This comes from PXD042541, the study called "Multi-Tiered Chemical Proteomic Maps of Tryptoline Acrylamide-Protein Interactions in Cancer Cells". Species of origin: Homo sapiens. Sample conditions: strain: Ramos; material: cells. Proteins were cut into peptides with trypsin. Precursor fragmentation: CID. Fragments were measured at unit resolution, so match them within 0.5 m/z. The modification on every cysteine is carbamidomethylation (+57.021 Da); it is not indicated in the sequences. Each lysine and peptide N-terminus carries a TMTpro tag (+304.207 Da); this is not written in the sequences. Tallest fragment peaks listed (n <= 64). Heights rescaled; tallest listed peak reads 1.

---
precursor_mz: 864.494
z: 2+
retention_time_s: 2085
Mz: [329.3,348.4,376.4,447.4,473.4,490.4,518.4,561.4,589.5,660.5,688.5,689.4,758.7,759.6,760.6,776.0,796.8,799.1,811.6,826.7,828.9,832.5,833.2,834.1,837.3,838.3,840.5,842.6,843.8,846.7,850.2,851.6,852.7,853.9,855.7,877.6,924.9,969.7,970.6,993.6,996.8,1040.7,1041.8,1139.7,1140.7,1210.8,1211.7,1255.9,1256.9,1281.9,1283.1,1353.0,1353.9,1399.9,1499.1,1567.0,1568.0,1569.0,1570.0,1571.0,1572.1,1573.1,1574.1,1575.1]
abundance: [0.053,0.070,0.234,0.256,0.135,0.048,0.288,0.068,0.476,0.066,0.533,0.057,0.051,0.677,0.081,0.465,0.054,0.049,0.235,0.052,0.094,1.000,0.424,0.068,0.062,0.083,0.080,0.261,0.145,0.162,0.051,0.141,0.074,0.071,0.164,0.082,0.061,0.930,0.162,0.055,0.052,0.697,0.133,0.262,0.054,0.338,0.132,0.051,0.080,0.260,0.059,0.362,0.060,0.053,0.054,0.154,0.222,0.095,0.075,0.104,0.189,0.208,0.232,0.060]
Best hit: AAAAVAPGGLQSTPGR (0.99)
PTMs: only the fixed ones; Backbone bonds with an ion: 8 of 15; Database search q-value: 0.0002; Protein match: PH domain leucine-rich repeat-containing protein phosphatase 1 (PHLPP1, O60346); Position in protein: 439-454; Organism: Homo sapiens; Order not shown by the fragments: P7-G9, L10-T13, P14-R16
Fragment ions: 969.7 -> y10 | 1040.7 -> y11 | 759.6 -> b6 | 688.5 -> b5 | 589.5 -> b4 | 1353.0 -> y15 | 1210.8 -> y13 | 518.4 -> b3 | 1139.7 -> y12 | 1281.9 -> y14 or b12-NH3 | 447.4 -> b2 | 376.4 -> b1 | 855.7 -> prec-H2O²⁺ | 1041.8 -> y11 M+1 | 1211.7 -> y13 M+1 | 760.6 -> b6 M+1 | 348.4 -> a1 | 660.5 -> a5 | 1353.9 -> y15 M+1 | 689.4 -> b5 M+1 | 1140.7 -> y12 M+1 | 1399.9 -> b13 | 329.3 -> y3 | 758.7 -> y7 | 490.4 -> a3